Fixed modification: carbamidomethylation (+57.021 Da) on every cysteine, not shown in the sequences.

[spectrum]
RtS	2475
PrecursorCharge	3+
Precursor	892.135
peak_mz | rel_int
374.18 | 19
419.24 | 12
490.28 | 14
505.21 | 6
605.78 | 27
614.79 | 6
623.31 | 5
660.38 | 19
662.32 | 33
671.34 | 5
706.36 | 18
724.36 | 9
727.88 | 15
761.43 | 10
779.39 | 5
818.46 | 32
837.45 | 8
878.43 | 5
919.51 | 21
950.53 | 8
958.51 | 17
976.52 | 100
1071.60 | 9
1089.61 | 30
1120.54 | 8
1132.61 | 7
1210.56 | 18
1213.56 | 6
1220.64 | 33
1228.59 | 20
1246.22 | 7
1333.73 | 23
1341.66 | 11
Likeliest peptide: EMLMPKDPNATIIMLGTGTGIAPFR 99%
Mods: none; Theoretical neutral mass: 2673.3692 Da; Intensity explained: 82%; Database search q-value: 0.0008; Observed mass: 2673.383 Da; Residues the ladder does not order: E1-M4, P5-T11, G20-I21, P23-R25
Fragment matches: y3 at 419.24; y4 at 490.28; b4 at 505.21; b11-H2O 2+ at 605.78; b11 2+ at 614.79; y6 at 660.38; b12-H2O 2+ at 662.32; b12 2+ at 671.34; b13 2+ at 727.88; y7 at 761.43; y8 at 818.46; b16 2+ at 878.43; y9 at 919.51; y10-H2O at 958.51; y10 at 976.52; y11-H2O at 1071.60; y11 at 1089.61; b11-H2O at 1210.56; y12 at 1220.64; b11 at 1228.59; y13 at 1333.73; b12 at 1341.66

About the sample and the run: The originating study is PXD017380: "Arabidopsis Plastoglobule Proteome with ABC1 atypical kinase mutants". Organism: Arabidopsis thaliana. The sample: strain: Col-0; time: 2.5 weeks growth; medium: soil, 16 hour photoperiod. Proteins were cut into peptides with trypsin. Tandem mass spectra were obtained on Q Exactive.